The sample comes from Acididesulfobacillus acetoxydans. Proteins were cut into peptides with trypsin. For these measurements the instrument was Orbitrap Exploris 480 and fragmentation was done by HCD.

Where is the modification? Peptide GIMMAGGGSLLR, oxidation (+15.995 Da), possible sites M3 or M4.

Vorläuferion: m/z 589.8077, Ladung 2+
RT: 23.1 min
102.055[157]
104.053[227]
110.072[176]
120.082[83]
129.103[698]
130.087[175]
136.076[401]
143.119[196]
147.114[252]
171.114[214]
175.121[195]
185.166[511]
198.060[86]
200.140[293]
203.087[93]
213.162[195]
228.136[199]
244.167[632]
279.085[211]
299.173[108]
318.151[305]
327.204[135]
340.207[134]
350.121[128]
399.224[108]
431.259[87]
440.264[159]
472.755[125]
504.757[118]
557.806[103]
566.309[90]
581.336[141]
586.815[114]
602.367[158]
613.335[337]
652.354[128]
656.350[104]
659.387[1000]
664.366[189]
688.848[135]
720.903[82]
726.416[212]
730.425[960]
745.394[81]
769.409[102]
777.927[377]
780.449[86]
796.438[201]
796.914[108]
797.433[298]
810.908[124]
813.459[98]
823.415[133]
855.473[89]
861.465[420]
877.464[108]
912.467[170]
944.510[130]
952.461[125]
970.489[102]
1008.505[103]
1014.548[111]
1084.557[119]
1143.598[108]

The modified site is M3, giving GIM(ox)MAGGGSLLR. Take b3 at 318.151 and y9 at 861.465: this evidence fits M3 and not M4.

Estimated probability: 0.98
What each peak is:
m/z 104.05: imm M
m/z 143.12: a2
m/z 171.11: b2
m/z 175.12: y1
m/z 318.15: b3
m/z 350.12: int. M(ox)MA
m/z 472.76: y10-CH4SO²⁺
m/z 504.76: y10²⁺
m/z 557.81: precursor-CH4SO²⁺
m/z 602.37: y6
m/z 659.39: y7
m/z 730.43: y8
m/z 861.47: y9
m/z 944.51: y10-CH4SO
m/z 1008.51: y10
Likely co-fragmented peptide: LVNIAIEAYKHRDPK [z=3] - y1 147.11, b2 213.16, y2 244.17, b3 327.20, y5 652.35, y6 780.45, y9 1143.60